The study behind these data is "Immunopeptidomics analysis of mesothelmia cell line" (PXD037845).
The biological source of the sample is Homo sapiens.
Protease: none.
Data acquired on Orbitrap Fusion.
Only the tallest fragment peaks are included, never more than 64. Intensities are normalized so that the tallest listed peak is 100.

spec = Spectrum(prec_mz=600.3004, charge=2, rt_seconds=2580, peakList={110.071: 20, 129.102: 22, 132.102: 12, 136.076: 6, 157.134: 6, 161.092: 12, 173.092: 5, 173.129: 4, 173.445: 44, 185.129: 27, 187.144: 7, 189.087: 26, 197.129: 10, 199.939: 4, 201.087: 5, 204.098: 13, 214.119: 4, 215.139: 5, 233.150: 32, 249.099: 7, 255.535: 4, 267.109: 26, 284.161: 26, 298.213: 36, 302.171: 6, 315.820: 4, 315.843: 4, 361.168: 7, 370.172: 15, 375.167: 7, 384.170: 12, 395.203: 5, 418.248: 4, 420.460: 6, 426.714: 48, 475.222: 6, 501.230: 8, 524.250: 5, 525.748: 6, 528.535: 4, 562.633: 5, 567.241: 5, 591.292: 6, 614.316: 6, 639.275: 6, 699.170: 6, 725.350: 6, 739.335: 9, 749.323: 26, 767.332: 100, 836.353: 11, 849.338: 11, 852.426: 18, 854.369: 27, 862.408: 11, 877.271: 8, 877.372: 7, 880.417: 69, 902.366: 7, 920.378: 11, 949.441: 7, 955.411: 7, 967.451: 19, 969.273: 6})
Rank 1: HEKEDGAISTI
Est. probability: 0.99
Mods: none
Monoisotopic mass: 1198.5830 Da
Cleavages seen: 8 of 10
Protein's organism: Homo sapiens
Measured neutral mass: 1198.586 Da
Peak identities:
110.071 → imm H
132.102 → y1
157.134 → int AI-CO
161.092 → int ST-CO
185.129 → int AI
189.087 → int ST
215.139 → y2-H2O
233.150 → y2
249.099 → b2-H2O
267.109 → b2
302.171 → y3-H2O
375.167 → b7-H2O++
384.170 → b7++
395.203 → b3
475.222 → b9-H2O++
524.250 → b4
525.748 → b10-H2O++
591.292 → p-H2O++
639.275 → b5
739.335 → a7
749.323 → b7-H2O
767.332 → b7
852.426 → a8
862.408 → b8-H2O
880.417 → b8
949.441 → b9-H2O
967.451 → b9